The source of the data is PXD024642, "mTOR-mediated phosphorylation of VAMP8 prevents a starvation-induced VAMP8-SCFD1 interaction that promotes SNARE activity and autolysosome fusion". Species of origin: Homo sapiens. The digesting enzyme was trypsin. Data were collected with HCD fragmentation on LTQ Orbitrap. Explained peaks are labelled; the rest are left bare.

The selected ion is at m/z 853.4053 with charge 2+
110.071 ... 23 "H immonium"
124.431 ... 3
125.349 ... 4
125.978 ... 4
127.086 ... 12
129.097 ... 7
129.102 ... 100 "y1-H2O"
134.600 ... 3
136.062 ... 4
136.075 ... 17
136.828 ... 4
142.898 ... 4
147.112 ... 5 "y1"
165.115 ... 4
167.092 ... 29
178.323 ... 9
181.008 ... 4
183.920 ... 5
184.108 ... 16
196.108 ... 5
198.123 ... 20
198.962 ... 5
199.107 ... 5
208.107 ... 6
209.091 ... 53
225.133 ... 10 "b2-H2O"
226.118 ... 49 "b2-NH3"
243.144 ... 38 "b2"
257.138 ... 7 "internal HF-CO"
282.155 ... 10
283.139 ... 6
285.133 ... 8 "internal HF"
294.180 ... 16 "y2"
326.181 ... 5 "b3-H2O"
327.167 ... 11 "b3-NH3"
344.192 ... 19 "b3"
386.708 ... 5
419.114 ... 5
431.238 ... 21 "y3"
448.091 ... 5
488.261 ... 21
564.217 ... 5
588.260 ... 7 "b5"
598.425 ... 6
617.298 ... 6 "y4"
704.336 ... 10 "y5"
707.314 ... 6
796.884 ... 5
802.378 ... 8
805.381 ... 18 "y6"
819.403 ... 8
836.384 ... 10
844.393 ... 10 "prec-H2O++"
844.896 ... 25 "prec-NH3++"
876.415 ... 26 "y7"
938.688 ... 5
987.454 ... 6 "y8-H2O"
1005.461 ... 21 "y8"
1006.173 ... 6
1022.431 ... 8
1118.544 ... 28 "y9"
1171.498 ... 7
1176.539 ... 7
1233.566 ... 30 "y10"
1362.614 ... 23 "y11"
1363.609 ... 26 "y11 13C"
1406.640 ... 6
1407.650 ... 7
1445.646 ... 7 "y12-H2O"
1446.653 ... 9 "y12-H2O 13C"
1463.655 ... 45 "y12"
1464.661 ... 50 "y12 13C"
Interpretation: NKTEDLEATSE[Carbamidomethyl]HFK (prob. 0.45) / NKTEDLEATSEH[Carbamidomethyl]FK (prob. 0.30)
The peaks do not settle the modification site.